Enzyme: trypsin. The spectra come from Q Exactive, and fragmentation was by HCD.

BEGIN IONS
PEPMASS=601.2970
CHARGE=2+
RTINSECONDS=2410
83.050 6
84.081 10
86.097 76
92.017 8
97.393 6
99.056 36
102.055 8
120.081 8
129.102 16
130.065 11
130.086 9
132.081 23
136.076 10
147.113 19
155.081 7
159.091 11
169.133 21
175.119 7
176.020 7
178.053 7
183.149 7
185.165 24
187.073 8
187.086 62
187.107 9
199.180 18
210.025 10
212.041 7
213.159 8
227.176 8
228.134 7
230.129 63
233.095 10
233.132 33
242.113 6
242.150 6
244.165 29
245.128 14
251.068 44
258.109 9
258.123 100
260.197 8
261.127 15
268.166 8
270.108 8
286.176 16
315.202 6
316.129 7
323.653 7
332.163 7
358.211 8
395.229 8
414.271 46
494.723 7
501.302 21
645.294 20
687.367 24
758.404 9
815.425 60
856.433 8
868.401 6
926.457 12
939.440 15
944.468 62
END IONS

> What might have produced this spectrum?
AWEGAGESPGLK (prob. 0.99)

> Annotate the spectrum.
{"147.113": "y1", "260.197": "y2", "414.271": "y4", "501.302": "y5", "687.367": "y7", "758.404": "y8", "815.425": "y9", "944.468": "y10", "258.123": "b2", "129.102": "y1-H2O", "130.086": "y1-NH3", "926.457": "y10-H2O", "230.129": "a2", "155.081": "internal PG", "187.073": "internal EG", "242.113": "internal SPG", "258.109": "internal EGA", "268.166": "internal PGL", "316.129": "internal WE", "84.081": "Imm-K-NH3", "86.097": "Imm-L/I", "102.055": "Imm-E", "159.091": "Imm-W"}

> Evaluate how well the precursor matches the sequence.
Compared with the calculated m/z (601.2960), the error amounts to +1.6 ppm.

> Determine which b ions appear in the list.
b2.

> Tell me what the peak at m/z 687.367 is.
The ion observed at m/z 687.367 is y7. It represents the last 7 residues (GESPGLK), charge 1+.